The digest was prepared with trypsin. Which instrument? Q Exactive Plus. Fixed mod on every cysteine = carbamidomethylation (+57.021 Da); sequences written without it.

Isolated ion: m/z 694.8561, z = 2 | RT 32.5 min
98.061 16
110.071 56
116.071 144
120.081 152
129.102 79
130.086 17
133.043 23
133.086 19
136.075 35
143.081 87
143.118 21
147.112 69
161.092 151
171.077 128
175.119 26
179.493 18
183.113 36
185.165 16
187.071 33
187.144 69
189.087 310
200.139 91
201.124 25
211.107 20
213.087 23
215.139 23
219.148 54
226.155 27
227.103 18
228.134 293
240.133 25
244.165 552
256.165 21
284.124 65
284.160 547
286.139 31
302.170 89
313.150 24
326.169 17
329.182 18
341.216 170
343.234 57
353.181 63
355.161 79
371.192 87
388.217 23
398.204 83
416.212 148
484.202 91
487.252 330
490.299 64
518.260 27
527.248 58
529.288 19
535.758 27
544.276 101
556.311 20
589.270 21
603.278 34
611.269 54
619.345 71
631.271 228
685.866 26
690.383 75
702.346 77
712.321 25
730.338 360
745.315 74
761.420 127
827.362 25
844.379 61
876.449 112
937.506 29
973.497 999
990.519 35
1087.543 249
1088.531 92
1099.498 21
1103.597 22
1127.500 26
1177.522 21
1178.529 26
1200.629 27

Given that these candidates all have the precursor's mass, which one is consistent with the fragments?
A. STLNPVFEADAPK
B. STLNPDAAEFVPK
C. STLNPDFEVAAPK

STLNPDAAEFVPK, candidate B.

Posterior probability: 0.99
Annotated peaks: 120.081 -> immonium F, 129.102 -> y1-H2O+, 130.086 -> y1-NH3+, 143.081 -> int. AA, 147.112 -> y1+, 161.092 -> a2+, 171.077 -> b2-H2O+, 187.071 -> int. DA, 187.144 -> int. TL-CO, 189.087 -> b2+, 200.139 -> int. LN-CO, 213.087 -> int. PD, 215.139 -> int. TL, 226.155 -> y2-H2O+, 228.134 -> int. LN, 244.165 -> y2+, 284.124 -> int. PDA, 284.160 -> b3-H2O+, 302.170 -> b3+, 329.182 -> int. TLN, 343.234 -> y3+, 355.161 -> int. PDAA, 388.217 -> a4+, 398.204 -> b4-H2O+, 416.212 -> b4+, 484.202 -> int. PDAAE, 487.252 -> y9++, 490.299 -> y4+, 535.758 -> y10-NH3++, 544.276 -> y10++, 611.269 -> b6-NH3+, 619.345 -> y5+, 631.271 -> int. PDAAEF, 690.383 -> y6+, 761.420 -> y7+, 876.449 -> y8+, 973.497 -> y9+, 1087.543 -> y10+, 1200.629 -> y11+